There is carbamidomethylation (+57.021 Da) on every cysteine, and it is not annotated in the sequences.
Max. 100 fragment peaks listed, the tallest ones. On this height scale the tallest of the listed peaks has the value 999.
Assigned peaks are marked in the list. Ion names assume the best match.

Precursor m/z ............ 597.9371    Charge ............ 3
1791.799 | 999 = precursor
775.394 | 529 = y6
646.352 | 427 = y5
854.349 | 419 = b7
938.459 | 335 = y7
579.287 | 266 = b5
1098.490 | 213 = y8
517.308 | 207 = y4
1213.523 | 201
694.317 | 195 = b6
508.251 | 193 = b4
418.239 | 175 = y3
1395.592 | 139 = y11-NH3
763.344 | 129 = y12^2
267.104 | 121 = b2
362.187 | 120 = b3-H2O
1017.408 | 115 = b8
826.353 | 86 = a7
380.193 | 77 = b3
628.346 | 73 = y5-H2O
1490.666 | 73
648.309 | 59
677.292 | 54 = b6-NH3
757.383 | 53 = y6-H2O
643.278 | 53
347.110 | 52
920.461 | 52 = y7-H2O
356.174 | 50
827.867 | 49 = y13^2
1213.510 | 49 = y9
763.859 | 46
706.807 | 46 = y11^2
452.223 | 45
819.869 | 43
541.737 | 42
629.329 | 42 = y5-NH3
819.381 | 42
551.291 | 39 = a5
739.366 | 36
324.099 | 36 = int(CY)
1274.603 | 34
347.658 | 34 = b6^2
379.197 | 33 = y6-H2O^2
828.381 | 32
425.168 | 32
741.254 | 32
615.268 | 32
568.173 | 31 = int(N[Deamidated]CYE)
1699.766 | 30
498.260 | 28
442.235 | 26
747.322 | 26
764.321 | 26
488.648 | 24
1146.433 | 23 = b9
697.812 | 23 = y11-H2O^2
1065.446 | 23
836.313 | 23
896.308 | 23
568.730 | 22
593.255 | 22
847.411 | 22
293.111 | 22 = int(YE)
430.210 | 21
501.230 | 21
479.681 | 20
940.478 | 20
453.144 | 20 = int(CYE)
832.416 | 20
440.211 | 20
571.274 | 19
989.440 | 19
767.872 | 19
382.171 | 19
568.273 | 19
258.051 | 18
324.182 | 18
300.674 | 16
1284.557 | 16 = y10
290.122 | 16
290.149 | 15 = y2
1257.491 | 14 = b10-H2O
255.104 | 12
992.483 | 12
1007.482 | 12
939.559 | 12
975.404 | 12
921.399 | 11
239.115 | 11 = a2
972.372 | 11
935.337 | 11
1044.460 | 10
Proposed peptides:
1. HELQAN[Deamidated]CYEEVKDR	very high, 99%
Formula: C74H114N22O28S
Precursor mass error: +0.1 ppm
Cleavages seen: 12 of 13
From protein: Cofilin-1 (Cfl1, P18760)
Protein's organism: Mus musculus

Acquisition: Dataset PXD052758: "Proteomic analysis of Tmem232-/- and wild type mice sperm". Organism: Mus musculus. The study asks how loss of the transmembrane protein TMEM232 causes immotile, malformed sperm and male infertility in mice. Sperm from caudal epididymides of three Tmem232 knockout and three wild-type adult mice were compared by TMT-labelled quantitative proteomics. Sample details: material: sperm from caudal epididymis; time: 8 weeks old; multiplexed genotypes: Tmem232 knockout and wild type. The protease used was trypsin. Instrument = timsTOF Pro. Charge deconvolution was applied to those fragments whose charge was readable.